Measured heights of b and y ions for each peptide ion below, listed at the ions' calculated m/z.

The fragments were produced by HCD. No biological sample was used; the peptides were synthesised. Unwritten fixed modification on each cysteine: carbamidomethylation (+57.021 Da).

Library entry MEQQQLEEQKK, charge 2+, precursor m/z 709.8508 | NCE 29
579.809   999 y9(2+)
902.494   899 y7
774.436   870 y6
1030.553   869 y8
661.352   785 y5
261.090   669 b2
1158.611   616 y9
644.331   609 y10(2+)
147.113   594 y1
532.309   591 y4
389.149   511 b3
517.208   389 b4
645.266   297 b5
758.350   292 b6
275.208   280 y2
403.266   264 y3
887.393   150 b7
1287.654   101 y10
515.780   88 y8(2+)

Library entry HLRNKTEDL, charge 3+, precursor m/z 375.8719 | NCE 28
497.757   999 b8(2+)
440.243   393 b7(2+)
132.102   353 y1
251.150   137 b2
375.722   135 b6(2+)
325.198   121 b5(2+)
494.775   110 y8(2+)
247.129   93 y2
438.233   80 y7(2+)
649.389   77 b5

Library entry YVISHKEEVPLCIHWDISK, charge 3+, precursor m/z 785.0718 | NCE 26
784.911   999 b13(2+)
634.826   126 y10(2+)
1085.563   72 b9
263.139   53 b2
648.335   48 y5
648.353   48 b11(2+)
1268.646   47 y10
1046.038   45 y17(2+)
347.229   43 y3
989.496   40 y16(2+)
898.478   37 y7
147.113   34 y1
1058.509   33 y8
234.145   30 y2
877.451   20 y14(2+)
945.980   19 y15(2+)
1003.993   18 b16(2+)
728.369   18 b12(2+)
543.285   17 b9(2+)
986.494   16 b8
1060.535   15 b17(2+)
529.758   15 y8(2+)
1104.051   13 b18(2+)
1171.593   13 y9
748.882   12 y12(2+)
393.201   11 y6(2+)

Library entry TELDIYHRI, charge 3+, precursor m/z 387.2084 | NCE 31
588.325   999 y4
425.262   641 y3
816.436   576 y6
701.409   406 y5
288.203   196 y2
231.098   190 b2
408.722   184 y6(2+)
294.666   155 y4(2+)
132.102   71 y1
213.135   66 y3(2+)
351.208   64 y5(2+)
465.264   58 y7(2+)

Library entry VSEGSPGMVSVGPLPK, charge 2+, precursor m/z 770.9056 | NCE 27
244.166   999 y2
613.334   849 y13(2+)
511.324   676 y5
697.424   634 y7
584.823   504 y12(2+)
796.493   416 y8
721.371   336 y15(2+)
677.855   307 y14(2+)
610.392   215 y6
1225.661   197 y13
844.387   161 b9
454.302   152 y4
1297.646   148 b14
147.113   144 y1
187.108   144 b2
745.319   140 b8
1168.639   123 y12
931.419   106 b10
1354.703   101 y14
1087.509   91 b12

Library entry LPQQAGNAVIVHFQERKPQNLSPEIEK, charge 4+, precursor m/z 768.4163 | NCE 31
147.113   999 y1
990.518   678 y16(2+)
921.989   578 y15(2+)
615.335   521 y5
780.400   494 b8
845.122   483 y22(3+)
868.801   473 y23(3+)
894.979   439 b16(2+)
276.155   438 y2
879.468   428 b9
764.422   413 y19(3+)
660.681   410 y16(3+)
1096.595   382 y18(2+)
211.144   369 b2
1040.053   365 y17(2+)
848.455   328 y14(2+)
389.239   320 y3
894.809   215 b24(3+)
702.367   204 y6
467.261   204 b4
339.203   185 b3
709.363   175 b7
731.399   153 y18(3+)
614.844   120 b12(2+)

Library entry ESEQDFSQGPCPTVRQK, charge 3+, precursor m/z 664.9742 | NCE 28
760.370   999 y13(2+)
629.322   936 y11(2+)
521.777   800 y9(2+)
702.856   670 y12(2+)
824.399   340 y14(2+)
728.441   338 y6
585.806   230 y10(2+)
493.266   211 y8(2+)
364.724   210 y6(2+)
888.920   208 y15(2+)
217.082   128 b2
1042.546   90 y9
932.436   76 y16(2+)
431.272   76 y3
985.525   56 y8
589.210   42 b5
444.740   39 y7(2+)
346.124   32 b3
474.183   31 b4
530.341   26 y4
275.171   23 y2
147.113   22 y1
631.389   20 y5
216.140   15 y3(2+)
316.198   14 y5(2+)
736.278   13 b6
265.674   11 y4(2+)
1008.391   11 b9
1170.605   11 y10
1257.637   9 y11

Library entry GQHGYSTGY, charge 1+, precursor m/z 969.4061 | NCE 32
380.168   999 b4
543.231   967 b5
784.326   845 y7
323.146   714 b3
630.263   325 b6
731.311   141 b7
788.332   118 b8
590.246   54 y5
239.103   54 y2
182.081   36 y1

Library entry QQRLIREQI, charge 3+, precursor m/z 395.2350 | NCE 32
462.772   999 b7(2+)
526.802   369 b8(2+)
545.304   326 y4
132.102   308 y1
658.388   212 y5
771.472   160 y6
398.251   153 b6(2+)
639.394   99 b5
526.310   79 b4
257.124   26 b2
207.116   26 b3(2+)

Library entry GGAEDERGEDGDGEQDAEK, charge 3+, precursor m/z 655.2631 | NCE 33
825.330   999 y15(2+)
889.851   813 y16(2+)
767.816   589 y14(2+)
776.342   579 y7
186.087   346 b3
347.193   321 y3
590.278   307 y5
948.391   285 y9
462.219   219 y4
925.370   215 y17(2+)
147.113   212 y1
115.050   159 b2
891.369   150 y8
276.155   143 y2
703.295   141 y13(2+)
719.321   119 y6
1063.417   117 y10
315.130   116 b4
901.365   94 b9
1188.440   93 b12
1016.392   80 b10
715.301   48 b7
430.157   47 b5
1073.413   41 b11
772.322   36 b8
1374.504   27 b14
1249.481   25 y12
388.675   25 y7(2+)
446.188   25 y8(2+)
594.724   24 b12(2+)
295.643   21 y5(2+)
1245.461   21 b13
360.164   8 y6(2+)
508.699   6 b10(2+)
532.212   6 y10(2+)
474.699   6 y9(2+)

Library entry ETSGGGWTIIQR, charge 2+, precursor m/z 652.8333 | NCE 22
630.393   999 y5
416.262   786 y3
303.178   515 y2
1074.569   487 y10
537.788   377 y10(2+)
529.346   368 y4
873.494   351 y7
816.473   344 y6
987.537   316 y9
930.516   295 y8
175.119   245 y1
231.098   211 b2
588.312   117 y11(2+)
675.273   100 b7
889.405   65 b9
494.272   64 y9(2+)
432.173   50 b5
489.194   45 b6
1002.489   38 b10
776.321   38 b8
318.130   36 b3
375.151   34 b4
1130.548   32 b11
408.740   30 y6(2+)
465.761   28 y8(2+)
437.251   8 y7(2+)
1175.617   7 y11